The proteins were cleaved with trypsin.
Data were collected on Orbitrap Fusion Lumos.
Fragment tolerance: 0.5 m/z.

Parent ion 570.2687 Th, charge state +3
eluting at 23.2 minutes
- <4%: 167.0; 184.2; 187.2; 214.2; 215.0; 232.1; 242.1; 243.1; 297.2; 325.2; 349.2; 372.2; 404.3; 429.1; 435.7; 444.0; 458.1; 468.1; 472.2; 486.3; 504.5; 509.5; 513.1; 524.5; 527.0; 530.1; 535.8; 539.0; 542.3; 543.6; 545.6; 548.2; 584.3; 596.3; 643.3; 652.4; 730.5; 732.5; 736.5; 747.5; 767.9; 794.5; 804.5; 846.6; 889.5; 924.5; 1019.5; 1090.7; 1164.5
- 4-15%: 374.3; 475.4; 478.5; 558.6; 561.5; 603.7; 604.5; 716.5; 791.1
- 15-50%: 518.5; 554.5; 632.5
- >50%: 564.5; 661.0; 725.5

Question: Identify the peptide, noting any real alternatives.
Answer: QMEGGVASSDRIESSR (confidence 99%)

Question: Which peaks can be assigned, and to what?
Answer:
243.1,b(2)-NH3
374.3,y(6)++
475.4,y(8)++
478.5,y(4) or y(14)-NH3+++
486.3,b(5)-NH3
518.5,y(9)++
554.5,y(10)++
564.5,prec-H2O+++
603.7,y(11)++
632.5,y(12)++
661.0,y(13)++
716.5,y(14)-H2O++
725.5,y(14)++
747.5,y(6)
791.1,y(15)++

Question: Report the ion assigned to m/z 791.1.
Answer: The peak at m/z 791.1 comes from y(15)++, that is, the last 15 residues (MEGGVASSDRIESSR), charge 2+.

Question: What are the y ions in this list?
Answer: y6, y8, y9, y10, y11, y12, y13, y14 and y15.